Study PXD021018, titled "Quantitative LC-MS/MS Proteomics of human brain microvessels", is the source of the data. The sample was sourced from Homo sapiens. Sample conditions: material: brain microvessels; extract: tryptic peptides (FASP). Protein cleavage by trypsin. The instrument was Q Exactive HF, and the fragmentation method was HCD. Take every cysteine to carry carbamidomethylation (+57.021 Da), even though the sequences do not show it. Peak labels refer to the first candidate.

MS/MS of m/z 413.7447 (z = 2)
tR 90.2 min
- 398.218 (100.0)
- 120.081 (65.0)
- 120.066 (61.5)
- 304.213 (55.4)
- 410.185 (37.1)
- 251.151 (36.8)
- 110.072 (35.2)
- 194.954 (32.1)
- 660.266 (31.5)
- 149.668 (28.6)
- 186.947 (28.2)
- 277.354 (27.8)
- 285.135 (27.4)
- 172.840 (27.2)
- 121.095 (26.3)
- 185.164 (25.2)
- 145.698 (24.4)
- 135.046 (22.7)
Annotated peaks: 398.218 = b3, 120.081 = imm F, 120.066 = y1, 251.151 = b2, 110.072 = imm H, 285.135 = int. HF
Possible identities:
1. IHFPLVT [80%]
2. something else [20%]
Precursor neutral mass: 825.475 Da